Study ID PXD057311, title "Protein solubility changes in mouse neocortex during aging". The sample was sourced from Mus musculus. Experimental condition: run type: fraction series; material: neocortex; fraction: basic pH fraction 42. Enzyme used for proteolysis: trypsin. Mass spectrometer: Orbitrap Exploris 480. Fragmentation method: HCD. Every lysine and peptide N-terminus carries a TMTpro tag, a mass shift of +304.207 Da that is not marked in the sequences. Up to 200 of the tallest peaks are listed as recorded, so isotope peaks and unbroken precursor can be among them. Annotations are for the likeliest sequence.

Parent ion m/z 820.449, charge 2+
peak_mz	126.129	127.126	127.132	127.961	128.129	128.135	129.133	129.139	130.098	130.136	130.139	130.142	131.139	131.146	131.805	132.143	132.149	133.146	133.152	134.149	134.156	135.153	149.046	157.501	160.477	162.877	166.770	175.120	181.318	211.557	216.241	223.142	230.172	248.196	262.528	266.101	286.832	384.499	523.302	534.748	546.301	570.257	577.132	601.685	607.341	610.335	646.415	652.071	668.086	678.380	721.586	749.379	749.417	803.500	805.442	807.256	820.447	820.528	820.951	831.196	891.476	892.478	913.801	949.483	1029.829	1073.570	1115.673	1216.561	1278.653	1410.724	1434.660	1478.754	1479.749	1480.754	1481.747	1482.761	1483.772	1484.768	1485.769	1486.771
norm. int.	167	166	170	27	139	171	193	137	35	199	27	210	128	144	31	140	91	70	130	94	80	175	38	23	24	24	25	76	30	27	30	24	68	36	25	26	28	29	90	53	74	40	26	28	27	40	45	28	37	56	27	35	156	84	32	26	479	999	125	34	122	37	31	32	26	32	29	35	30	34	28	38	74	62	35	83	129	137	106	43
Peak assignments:
y1: 175.120
y5: 523.302
y6: 610.335
y9: 891.476
y14: 1278.653
b4: 607.341
b5: 678.380
b6: 749.417
parent++: 820.447
reporter ion: 126.129
reporter ion: 127.126
reporter ion: 127.132
reporter ion: 128.129
reporter ion: 128.135
reporter ion: 129.133
reporter ion: 129.139
reporter ion: 130.136
reporter ion: 130.139
reporter ion: 130.142
reporter ion: 131.139
reporter ion: 131.146
reporter ion: 132.143
reporter ion: 132.149
reporter ion: 133.146
reporter ion: 133.152
reporter ion: 134.149
reporter ion: 134.156
reporter ion: 135.153
parent++ M+1: 820.951
y9 M+1: 892.478
Peptide matches:
1) GSSAAAPPSSPPPGR | 0.99
Modified residues: only the fixed ones
Theoretical neutral mass: 1638.8650 Da
Explained intensity: 56%
Bonds covered: 7 of 14
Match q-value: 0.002
Source protein: Serine/threonine-protein kinase 32C (Stk32c, Q8QZV4)
Organism: Mus musculus
Observed mass: 1638.883 Da